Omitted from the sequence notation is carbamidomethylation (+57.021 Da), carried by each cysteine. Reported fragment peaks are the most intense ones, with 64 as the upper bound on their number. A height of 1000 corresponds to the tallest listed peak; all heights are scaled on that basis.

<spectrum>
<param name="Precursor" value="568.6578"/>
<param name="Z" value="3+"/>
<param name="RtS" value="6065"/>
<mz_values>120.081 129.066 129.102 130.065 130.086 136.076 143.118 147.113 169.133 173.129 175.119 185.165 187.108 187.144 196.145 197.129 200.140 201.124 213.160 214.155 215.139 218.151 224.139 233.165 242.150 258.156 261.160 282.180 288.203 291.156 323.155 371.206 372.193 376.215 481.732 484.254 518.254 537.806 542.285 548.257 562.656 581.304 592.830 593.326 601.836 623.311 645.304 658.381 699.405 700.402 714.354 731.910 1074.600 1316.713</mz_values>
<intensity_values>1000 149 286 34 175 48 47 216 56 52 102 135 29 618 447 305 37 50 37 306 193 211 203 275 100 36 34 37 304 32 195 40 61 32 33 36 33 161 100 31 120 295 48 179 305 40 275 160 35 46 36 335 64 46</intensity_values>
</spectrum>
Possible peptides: {"QIFIQAFRPVQGTAK": "near certain"}
Mods: none; Elemental formula: C79H126N22O20; Calculated monoisotopic mass: 1702.9519 Da; Error: -0.2 ppm; Backbone bonds with an ion: 8 of 14; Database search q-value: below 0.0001; Protein: Piwi domain-containing protein (csr-1, H2KZD5); Position in protein: 925-939; Neutral mass: 1702.952 Da; Residues the ladder does not order: Q1-I2, A6-R8, P9-Q11, G12-T13
Matched peaks:
y1 147.113
y2 218.151
y4 376.215
y7 700.402
y10 1074.600
y10++ 537.806
y11++ 601.836
y12++ 658.381
y13++ 731.910
b2 242.150
y1-H2O 129.102
y1-NH3 130.086
y2-H2O 200.140
y2-NH3 201.124
y11-H2O++ 592.830
y11-NH3++ 593.326
b2-H2O 224.139
b3-H2O 371.206
b3-NH3 372.193
a2 214.155
precursor-H2O+++ 562.656
PV-CO internal 169.133
PV internal 197.129
IF-CO internal 233.165
IF internal 261.160
imm. F 120.081

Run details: The sample is from Caenorhabditis elegans. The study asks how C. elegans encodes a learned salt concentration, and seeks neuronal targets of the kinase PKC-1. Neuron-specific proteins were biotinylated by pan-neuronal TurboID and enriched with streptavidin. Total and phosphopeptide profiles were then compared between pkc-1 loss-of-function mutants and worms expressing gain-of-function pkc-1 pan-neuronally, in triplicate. The sample: material: whole animals, neuronal proteins labelled by TurboID; genotype: pan-neuronal pkc-1(A160E) gain of function; pan-neuronal TurboID; time: young adult; extract: streptavidin-enriched proteins, total peptides. Protein digestion was performed with trypsin. These are HCD spectra acquired on Q Exactive HF.